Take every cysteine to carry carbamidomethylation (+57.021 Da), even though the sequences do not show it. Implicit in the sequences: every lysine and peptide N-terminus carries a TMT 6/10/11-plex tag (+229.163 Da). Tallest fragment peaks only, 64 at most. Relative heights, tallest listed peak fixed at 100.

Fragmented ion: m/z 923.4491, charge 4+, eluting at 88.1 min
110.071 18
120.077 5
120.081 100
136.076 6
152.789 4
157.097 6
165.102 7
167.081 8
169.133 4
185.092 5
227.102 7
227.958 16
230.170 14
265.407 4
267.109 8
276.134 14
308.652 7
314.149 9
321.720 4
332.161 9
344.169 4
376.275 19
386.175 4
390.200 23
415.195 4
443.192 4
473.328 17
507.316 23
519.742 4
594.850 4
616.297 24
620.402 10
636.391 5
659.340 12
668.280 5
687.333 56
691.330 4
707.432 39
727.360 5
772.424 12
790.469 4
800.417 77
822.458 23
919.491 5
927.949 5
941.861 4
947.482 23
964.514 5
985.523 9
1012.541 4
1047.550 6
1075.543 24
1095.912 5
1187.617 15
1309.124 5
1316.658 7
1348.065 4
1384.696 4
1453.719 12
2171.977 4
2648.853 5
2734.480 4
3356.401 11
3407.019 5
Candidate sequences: {"CPEALFQPSFLGMEACGIHETTYN[+0.9840]SIMK": "almost certain"}
Monoisotopic mass: 3689.7644 Da
Precursor error: +0.8 ppm
Explained intensity: 79%
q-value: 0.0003
Stretches of unproven order: P2-E3, P8-L11, G12-E14, A15-I18
Peak assignments: 110.071 (imm. H); 120.081 (imm. F); 136.076 (imm. Y); 157.097 (int. PS-CO); 167.081 (int. PS-H2O); 185.092 (int. PS); 227.102 (int. PE); 230.170 (whole tag); 267.109 (int. HE); 276.134 (int. FQ); 314.149 (int. PSF-H2O); 332.161 (int. PSF); 376.275 (y1); 390.200 (b1); 507.316 (y2); 616.297 (b3); 620.402 (y3); 659.340 (a4); 687.333 (b4); 707.432 (y4); 727.360 (y10 2+); 772.424 (a5); 800.417 (b5); 822.458 (y5); 919.491 (a6); 927.949 (y14 2+); 947.482 (b6); 985.523 (y6); 1047.550 (a7); 1075.543 (b7); 1187.617 (y8); 1316.658 (y9); 1453.719 (y10); 2171.977 (y17)

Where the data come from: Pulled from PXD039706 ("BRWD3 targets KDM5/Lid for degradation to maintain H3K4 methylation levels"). The sample was obtained from Drosophila melanogaster. Digestion: trypsin. The measurements used Orbitrap Fusion as the mass spectrometer and HCD for fragmentation.